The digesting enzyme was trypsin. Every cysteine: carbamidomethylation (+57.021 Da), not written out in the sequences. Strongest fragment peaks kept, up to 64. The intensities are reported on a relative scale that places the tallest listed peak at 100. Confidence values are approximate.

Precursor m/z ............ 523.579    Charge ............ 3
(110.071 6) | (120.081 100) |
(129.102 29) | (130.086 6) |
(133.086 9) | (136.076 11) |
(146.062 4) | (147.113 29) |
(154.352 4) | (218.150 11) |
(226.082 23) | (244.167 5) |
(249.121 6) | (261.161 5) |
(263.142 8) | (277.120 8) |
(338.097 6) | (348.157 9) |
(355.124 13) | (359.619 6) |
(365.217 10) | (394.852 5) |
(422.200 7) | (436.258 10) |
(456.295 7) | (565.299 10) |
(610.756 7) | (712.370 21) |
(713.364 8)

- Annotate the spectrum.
  147.113: y(1) +K; 218.150: y(2) +A; 365.217: y(3) +F; 436.258: y(4) +A; 565.299: y(5) +E; 712.370: y(6) +F; 129.102: y(1)-H2O; 130.086: y(1)-NH3; 226.082: b(2)-H2O; 355.124: b(3)-H2O; 249.121: int EF-CO; 277.120: int EF; 348.157: int FEA; 120.081: imm F

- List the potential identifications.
  #1 ENELNQEFEAFAK, 99%

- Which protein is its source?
  ATP F0F1 synthase subunit B (DB721_05910, A0A2T6SUK7, Helicobacter pylori), residues 98 to 110; the same sequence is also encoded elsewhere (other genes: 34).

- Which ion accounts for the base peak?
  Peak at m/z 120.081, assigned imm F: the immonium ion of phenylalanine.

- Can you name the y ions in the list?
  y1, y2, y3, y4, y5 and y6.

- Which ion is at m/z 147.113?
  m/z 147.113 corresponds to y(1), i.e. the last residue (K), charge 1+.